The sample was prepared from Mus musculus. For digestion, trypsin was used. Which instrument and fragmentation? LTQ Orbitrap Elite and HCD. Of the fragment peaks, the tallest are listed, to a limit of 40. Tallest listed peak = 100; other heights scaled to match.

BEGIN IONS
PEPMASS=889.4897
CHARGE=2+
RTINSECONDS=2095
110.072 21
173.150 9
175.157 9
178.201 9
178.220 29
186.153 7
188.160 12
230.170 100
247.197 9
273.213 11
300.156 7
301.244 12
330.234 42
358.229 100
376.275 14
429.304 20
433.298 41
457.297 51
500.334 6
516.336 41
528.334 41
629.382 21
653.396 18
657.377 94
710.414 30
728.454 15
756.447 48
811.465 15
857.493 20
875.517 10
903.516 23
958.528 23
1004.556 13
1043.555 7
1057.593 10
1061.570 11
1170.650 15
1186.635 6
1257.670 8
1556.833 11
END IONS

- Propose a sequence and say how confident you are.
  {"[TMT6plex]-QVAEVFTGHM[Oxidation]GK[TMT6plex]": 0.98}

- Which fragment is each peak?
  110.072: immonium H, 230.170: tag ion, 300.156: internal-VAE, 330.234: a1, 358.229: b1, 376.275: y1, 429.304: a2, 433.298: y2, 457.297: b2, 500.334: a3, 516.336: y3-CH4SO, 528.334: b3, 629.382: a4, 653.396: y4-CH4SO, 657.377: b4, 710.414: y5-CH4SO, 728.454: a5, 756.447: b5, 811.465: y6-CH4SO, 857.493: precursor-CH4SO 2+, 875.517: a6, 903.516: b6, 958.528: y7-CH4SO, 1004.556: b7, 1057.593: y8-CH4SO, 1186.635: y9-CH4SO

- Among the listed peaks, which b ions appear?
  b1, b2, b3, b4, b5, b6 and b7.

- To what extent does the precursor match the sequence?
  That is an error of +2.8 ppm, since the calculated m/z is 889.4872.